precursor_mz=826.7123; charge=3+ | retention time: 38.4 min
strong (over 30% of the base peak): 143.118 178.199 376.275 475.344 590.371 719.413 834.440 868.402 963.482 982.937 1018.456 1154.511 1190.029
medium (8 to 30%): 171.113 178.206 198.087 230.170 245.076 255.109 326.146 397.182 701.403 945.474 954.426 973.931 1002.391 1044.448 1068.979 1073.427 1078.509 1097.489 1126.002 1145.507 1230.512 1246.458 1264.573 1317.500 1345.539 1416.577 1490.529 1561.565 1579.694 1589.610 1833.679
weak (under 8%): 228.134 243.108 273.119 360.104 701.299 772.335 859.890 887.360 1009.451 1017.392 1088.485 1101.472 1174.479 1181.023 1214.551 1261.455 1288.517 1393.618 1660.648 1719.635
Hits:
1) VAGGGTAGGDRWEGEDEDEDVK[TMT6plex] (99%)
Mods: a TMT 6/10/11-plex tag on K22; Molecular formula: C99[13C]4H157N28[15N]O42; Mass error: +0.2 ppm; Explained intensity: 75%; Bond coverage: 19 of 21; Precursor neutral mass: 2477.115 Da
What each peak is: a2 at 143.118; b2 at 171.113; b3 at 228.134; cleaved tag at 230.170; int(AGGG) at 243.108; int(ED) at 245.076; int(GGGT) at 273.119; int(DED) at 360.104; y1 at 376.275; y2 at 475.344; y3 at 590.371; y4-H2O at 701.403; y4 at 719.413; y5 at 834.440; y12-NH3(2+) at 859.890; y12(2+) at 868.402; y6-H2O at 945.474; y14(2+) at 954.426; y6 at 963.482; y15-H2O(2+) at 973.931; y15(2+) at 982.937; b20(2+) at 1002.391; y16-H2O(2+) at 1009.451; y16(2+) at 1018.456; y17(2+) at 1068.979; y7 at 1078.509; y18-H2O(2+) at 1088.485; y18(2+) at 1097.489; y19(2+) at 1126.002; y20-H2O(2+) at 1145.507; y20(2+) at 1154.511; y21-H2O(2+) at 1181.023; y21(2+) at 1190.029; b13 at 1214.551; y9 at 1264.573; y10 at 1393.618; y11 at 1579.694

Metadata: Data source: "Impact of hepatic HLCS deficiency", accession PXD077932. Origin (species): Mus musculus. Conditions of this sample: run type: fraction series; material: liver; genotype: Hlcs floxed; time: 24 h fasted; tmt mix: eGFP-injected control and iCre-injected Hlcs liver knockout; fraction: 24. The digest was prepared with trypsin. The instrument was Orbitrap Fusion Lumos, and the fragmentation method was HCD.